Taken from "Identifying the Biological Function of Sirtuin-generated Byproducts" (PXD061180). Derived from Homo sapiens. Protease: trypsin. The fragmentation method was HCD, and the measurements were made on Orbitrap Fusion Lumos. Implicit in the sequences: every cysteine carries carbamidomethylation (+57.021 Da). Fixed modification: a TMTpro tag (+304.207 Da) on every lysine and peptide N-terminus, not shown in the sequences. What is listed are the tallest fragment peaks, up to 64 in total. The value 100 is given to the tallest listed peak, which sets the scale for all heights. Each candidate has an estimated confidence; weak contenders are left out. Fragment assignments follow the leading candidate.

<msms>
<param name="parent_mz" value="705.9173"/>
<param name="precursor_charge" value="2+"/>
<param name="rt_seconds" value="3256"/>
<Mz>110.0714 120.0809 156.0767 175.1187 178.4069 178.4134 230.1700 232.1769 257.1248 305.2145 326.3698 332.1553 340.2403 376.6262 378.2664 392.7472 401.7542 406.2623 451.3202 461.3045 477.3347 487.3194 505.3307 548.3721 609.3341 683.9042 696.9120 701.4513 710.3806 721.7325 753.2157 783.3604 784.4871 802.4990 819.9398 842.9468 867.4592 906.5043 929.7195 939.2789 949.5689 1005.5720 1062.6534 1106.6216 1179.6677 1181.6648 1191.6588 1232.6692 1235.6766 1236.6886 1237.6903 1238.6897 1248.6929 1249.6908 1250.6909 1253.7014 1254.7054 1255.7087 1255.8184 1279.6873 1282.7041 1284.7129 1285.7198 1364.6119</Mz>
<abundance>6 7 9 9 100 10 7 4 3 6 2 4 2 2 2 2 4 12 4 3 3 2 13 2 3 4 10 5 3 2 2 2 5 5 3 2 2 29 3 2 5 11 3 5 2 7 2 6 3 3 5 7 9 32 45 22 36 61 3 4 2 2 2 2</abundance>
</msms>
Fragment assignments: 175.1187 y1 +R, 609.3341 y5, 710.3806 y6 +T, 906.5043 y8 +PV, 1005.5720 y9 +V, 406.2623 b1 +T, 505.3307 b2 +V, 701.4513 b4 +PV, 802.4990 b5 +T, 949.5689 b6 +F, 1062.6534 b7 +L, 332.1553 y3-NH3, 487.3194 b2-H2O, 784.4871 b5-H2O, 378.2664 a1, 477.3347 a2, 696.9120 prec-H2O 2+, 120.0809 imm(F), 305.2145 cleaved tag
Candidate sequences:
#1 TVPVTFLSSR - 0.99
Elemental formula: C58[13C]7H108N14[15N]2O18; Error: -0.2 ppm; Explained intensity: 24%; Backbone bonds with an ion: 7 of 9; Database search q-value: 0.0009; Precursor neutral mass: 1409.820 Da; Residues whose order the peaks leave open: P3-V4